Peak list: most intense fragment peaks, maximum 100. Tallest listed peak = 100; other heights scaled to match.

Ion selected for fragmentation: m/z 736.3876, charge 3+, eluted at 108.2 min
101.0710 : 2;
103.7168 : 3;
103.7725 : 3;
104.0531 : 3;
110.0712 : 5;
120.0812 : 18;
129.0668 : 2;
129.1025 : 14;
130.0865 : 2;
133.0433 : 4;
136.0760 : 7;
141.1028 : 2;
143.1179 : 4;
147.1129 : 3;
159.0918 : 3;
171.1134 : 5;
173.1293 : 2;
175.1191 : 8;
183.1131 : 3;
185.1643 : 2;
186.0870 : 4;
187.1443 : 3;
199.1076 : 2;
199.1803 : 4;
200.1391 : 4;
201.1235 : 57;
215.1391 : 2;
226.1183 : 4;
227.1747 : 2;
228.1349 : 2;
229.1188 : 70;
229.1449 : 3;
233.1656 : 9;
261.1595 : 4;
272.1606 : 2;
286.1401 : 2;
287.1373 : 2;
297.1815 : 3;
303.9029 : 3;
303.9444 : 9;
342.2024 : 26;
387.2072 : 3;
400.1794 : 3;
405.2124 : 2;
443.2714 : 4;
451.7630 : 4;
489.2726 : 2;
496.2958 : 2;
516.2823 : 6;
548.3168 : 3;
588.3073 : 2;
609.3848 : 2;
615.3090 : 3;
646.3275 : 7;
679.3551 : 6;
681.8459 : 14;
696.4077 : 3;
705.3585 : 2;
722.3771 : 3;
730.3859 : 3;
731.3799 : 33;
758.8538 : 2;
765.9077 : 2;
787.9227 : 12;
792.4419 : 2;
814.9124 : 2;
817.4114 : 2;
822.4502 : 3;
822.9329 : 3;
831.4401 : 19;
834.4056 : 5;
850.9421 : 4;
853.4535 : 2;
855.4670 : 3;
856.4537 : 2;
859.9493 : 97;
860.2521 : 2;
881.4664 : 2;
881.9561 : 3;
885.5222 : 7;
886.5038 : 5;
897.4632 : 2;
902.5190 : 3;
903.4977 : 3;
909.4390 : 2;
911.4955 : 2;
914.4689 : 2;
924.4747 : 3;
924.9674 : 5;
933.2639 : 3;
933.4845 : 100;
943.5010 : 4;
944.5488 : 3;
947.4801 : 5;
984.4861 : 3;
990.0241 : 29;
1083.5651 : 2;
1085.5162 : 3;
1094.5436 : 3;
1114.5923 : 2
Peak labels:
104.0531: imm(M)
120.0812: imm(F)
136.0760: imm(Y)
143.1179: internal-VA-CO
171.1134: internal-VA
175.1191: y1
199.1076: internal-PT
199.1803: internal-LL-CO
201.1235: a2
227.1747: internal-LL
229.1188: b2
233.1656: internal-LF-CO
261.1595: internal-LF
342.2024: b3
405.2124: internal-LFGS
451.7630: y7++
489.2726: b4
516.2823: y8++
548.3168: y4
615.3090: b6-H2O
646.3275: y10++
681.8459: y11++
722.3771: y12-H2O++
730.3859: parent-H2O+++
731.3799: y12++
787.9227: y13++
822.9329: y14-NH3++
831.4401: y14++
850.9421: y15-H2O++
859.9493: y15++
902.5190: y7
924.4747: y16-H2O++
924.9674: y16-NH3++
933.4845: y16++
990.0241: y17++
Plausible peptides: {"DLLFGSIVAMEEPTRPIYR": 0.99}
Theoretical neutral mass: 2206.1456 Da
Bonds covered: 12 of 18
Protein match: Chondroitin sulfate proteoglycan 4 (Cspg4, Q8VHY0)
Position in protein: 1067-1085
Taxon: Mus musculus
Neutral mass: 2206.141 Da

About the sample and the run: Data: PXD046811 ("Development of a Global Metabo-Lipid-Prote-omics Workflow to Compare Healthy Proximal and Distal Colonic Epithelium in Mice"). Organism: Mus musculus. Sample details: genotype: wild type; health: healthy. The digesting enzyme was trypsin. Acquired on Q Exactive HF-X with HCD.